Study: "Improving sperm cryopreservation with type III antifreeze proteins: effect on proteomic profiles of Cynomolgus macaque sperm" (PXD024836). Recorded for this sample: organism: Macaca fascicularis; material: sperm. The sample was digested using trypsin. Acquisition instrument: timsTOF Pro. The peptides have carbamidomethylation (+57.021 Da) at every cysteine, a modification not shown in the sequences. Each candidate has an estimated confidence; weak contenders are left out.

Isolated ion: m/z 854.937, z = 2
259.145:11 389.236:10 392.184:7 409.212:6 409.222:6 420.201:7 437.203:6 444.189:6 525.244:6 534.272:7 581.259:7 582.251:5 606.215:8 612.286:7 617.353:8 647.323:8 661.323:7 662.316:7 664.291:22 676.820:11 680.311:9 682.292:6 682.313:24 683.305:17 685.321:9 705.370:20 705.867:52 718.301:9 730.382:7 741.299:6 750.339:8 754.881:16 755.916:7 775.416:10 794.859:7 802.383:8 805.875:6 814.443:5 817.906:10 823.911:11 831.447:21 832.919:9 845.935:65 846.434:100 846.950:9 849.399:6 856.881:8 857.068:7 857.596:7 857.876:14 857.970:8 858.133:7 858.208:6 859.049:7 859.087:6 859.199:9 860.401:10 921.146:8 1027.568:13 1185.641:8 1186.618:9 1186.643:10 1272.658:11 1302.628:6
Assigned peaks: y3 389.236 | b4 437.203 | b6 581.259 | b7-H2O 664.291 | b7 682.313 | y13 2+ 705.370 | y7-NH3 814.443 | y7 831.447 | p-H2O 2+ 845.935 | p-NH3 2+ 846.434 | b9-H2O 860.401 | y9 1027.568 | y11 1185.641 | y11 13C 1186.643 | y12 1272.658 | b13-H2O 1302.628
Interpretation: EAVHSGTPVTNNLLEK (90%)
Mods: none | Cleavages seen: 7 of 15 | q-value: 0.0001 | Neutral mass: 1707.859 Da | Residues whose order the peaks leave open: E1-V3, P8-V9, T10-L13, L14-K16